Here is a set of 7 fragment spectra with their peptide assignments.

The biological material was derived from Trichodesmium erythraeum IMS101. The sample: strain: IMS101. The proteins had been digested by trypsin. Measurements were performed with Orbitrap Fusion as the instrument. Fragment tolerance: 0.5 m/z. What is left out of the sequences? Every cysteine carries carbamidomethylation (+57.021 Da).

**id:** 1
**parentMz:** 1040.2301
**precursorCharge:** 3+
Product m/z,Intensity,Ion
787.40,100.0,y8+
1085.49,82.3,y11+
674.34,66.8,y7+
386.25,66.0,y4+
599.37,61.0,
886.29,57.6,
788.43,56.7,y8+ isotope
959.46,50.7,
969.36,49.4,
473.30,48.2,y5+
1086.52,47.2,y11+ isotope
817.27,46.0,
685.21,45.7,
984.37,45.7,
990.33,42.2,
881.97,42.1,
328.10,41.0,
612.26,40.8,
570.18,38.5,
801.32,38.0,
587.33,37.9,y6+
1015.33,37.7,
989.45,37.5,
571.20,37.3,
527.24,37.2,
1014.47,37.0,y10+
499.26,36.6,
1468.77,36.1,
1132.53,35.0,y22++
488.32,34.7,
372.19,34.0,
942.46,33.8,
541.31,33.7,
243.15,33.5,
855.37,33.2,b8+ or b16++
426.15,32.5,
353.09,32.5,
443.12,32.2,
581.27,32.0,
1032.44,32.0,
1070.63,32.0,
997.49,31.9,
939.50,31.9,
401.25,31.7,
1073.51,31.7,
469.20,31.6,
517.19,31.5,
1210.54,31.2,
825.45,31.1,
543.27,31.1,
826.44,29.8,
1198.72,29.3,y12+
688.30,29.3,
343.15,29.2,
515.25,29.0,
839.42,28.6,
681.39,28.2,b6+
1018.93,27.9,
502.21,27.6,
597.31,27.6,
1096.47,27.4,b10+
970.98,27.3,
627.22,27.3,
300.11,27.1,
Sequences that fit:
* INKNPNSSIQLPETDGVLIAQVISNSPAAK 0.90
Modifications: none; Cleavages seen: 11 of 29; Residues the ladder does not order: I1-N6, I9-Q10, L11-L18, Q21-V22, P27-K30

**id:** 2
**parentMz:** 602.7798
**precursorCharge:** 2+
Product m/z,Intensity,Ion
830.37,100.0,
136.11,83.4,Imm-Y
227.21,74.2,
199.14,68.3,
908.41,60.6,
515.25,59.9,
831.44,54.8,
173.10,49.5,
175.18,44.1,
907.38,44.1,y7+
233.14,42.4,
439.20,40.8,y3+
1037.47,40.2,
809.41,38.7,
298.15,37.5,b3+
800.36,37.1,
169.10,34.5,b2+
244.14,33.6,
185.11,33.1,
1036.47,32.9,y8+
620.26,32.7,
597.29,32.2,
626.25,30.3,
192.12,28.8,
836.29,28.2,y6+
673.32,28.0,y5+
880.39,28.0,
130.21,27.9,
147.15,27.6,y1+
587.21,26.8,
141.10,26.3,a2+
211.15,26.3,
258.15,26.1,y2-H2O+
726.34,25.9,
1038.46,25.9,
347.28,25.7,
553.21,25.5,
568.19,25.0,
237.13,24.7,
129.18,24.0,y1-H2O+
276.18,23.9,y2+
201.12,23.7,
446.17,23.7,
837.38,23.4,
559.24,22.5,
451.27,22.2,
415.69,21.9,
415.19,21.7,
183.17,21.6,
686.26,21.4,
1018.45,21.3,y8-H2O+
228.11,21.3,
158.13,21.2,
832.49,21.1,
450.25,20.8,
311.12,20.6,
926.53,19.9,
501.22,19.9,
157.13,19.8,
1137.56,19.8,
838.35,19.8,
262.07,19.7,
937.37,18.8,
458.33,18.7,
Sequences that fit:
* APEAYSFYEK 0.99
Modifications: none; Cleavages seen: 7 of 9; Residues the ladder does not order: A1-P2, S6-F7

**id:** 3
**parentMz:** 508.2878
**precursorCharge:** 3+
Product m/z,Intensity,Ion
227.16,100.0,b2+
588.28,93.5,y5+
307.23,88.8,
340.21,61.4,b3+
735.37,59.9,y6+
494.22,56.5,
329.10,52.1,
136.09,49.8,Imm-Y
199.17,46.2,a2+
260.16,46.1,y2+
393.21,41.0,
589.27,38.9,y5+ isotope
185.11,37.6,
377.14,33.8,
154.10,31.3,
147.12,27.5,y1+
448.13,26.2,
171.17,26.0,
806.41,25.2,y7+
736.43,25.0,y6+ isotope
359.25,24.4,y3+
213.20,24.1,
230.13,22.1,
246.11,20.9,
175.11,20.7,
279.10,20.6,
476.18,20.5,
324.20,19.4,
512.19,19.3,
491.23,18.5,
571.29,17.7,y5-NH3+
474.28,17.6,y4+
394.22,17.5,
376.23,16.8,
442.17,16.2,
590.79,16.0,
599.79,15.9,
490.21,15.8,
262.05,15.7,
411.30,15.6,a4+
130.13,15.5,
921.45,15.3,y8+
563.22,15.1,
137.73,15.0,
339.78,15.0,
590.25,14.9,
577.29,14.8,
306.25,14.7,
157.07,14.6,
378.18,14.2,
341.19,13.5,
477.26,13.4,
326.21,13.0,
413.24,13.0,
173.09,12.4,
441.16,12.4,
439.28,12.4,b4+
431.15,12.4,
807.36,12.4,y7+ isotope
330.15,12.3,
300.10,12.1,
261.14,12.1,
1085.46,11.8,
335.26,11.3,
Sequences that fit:
* ILLVYDAFNDVIK 0.99
Modifications: none; Cleavages seen: 11 of 12; Residues the ladder does not order: none

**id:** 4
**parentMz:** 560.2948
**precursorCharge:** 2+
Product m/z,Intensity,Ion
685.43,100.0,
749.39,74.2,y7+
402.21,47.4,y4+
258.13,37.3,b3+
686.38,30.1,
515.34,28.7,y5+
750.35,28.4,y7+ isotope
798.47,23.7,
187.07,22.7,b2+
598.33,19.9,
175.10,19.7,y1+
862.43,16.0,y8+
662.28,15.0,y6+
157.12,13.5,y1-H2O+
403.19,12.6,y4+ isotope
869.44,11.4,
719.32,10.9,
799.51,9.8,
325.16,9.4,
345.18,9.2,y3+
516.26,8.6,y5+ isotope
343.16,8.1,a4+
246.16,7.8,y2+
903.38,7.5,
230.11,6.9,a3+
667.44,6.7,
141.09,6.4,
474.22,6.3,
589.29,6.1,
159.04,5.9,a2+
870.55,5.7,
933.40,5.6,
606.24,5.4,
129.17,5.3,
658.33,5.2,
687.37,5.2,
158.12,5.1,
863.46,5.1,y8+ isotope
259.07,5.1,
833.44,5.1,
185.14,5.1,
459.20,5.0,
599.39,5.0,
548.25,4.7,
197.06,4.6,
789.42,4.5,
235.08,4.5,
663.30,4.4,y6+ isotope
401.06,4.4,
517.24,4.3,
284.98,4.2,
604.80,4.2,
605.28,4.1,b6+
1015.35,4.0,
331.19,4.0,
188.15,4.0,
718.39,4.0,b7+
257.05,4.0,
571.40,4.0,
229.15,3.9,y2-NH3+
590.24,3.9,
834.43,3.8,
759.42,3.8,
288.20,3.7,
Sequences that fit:
* ADALSM(ox)IGVAR 0.99
Modifications: oxidation on M6; Cleavages seen: 9 of 10; Residues the ladder does not order: A1-D2

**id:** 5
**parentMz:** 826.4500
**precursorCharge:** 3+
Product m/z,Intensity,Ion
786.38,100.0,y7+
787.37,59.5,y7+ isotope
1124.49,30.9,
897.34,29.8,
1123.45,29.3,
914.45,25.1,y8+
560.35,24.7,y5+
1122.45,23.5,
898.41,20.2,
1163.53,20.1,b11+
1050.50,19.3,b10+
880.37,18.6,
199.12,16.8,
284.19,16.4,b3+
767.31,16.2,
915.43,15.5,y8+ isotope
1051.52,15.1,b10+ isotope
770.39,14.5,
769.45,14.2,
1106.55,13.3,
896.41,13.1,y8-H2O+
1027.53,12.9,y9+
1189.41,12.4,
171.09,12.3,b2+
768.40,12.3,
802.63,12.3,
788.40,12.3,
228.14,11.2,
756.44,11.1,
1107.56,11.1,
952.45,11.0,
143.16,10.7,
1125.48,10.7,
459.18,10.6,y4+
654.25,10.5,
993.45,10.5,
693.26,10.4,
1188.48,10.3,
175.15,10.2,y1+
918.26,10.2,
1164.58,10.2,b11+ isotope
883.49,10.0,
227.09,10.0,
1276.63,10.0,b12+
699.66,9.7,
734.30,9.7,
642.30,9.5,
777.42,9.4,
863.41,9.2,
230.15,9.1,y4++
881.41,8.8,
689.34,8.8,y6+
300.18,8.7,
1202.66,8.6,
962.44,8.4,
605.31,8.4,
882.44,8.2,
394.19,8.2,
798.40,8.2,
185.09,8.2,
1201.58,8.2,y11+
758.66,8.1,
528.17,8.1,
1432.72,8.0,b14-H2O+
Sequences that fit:
* AVIITDSNHVILSSIQPETVANR 0.99
Modifications: none; Cleavages seen: 12 of 22; Residues the ladder does not order: A1-V2, I4-V10, V20-N22

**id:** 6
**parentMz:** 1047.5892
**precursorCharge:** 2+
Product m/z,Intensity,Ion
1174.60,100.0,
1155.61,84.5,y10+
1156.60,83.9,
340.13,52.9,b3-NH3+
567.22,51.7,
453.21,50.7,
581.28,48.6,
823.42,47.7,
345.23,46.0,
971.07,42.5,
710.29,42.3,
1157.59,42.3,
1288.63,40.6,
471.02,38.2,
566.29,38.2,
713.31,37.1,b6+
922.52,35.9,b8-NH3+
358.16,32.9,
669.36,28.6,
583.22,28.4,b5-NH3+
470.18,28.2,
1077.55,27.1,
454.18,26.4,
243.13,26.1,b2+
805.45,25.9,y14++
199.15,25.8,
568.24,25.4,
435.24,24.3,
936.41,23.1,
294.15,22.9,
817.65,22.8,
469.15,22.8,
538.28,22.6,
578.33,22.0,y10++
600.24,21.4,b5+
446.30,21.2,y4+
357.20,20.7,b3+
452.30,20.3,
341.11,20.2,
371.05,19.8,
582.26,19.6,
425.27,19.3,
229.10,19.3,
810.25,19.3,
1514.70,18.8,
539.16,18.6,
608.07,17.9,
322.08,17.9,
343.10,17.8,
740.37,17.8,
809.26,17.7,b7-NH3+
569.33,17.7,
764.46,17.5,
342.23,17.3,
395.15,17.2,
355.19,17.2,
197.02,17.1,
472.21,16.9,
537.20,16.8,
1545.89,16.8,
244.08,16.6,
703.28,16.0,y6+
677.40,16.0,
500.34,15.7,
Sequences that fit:
* LENQDILLPEIIQELVSK 0.90
Modifications: none; Cleavages seen: 8 of 17; Residues the ladder does not order: L1-E2, P9-I12, Q13-E14, L15-K18

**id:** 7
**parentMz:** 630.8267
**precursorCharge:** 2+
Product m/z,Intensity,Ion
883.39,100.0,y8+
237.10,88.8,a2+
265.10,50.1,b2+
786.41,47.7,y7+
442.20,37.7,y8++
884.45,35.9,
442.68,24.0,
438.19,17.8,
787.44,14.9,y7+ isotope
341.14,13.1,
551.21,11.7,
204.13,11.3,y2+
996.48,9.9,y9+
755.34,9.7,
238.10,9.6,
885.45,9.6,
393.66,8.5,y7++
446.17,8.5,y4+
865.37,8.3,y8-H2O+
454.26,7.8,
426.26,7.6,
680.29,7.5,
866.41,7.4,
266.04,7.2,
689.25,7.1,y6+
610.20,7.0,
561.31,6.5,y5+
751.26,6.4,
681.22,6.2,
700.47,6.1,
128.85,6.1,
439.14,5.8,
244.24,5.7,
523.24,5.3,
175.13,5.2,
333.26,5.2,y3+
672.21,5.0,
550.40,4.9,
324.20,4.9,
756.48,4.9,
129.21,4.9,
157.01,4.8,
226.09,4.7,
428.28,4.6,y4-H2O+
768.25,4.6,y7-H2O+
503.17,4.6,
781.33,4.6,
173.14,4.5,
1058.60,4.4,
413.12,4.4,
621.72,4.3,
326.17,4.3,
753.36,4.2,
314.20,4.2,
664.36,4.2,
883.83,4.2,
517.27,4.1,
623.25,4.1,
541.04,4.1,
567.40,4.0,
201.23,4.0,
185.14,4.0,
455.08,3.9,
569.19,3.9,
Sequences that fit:
* TYLPPQDIEGK 0.99
Modifications: none; Cleavages seen: 8 of 10; Residues the ladder does not order: T1-Y2, G10-K11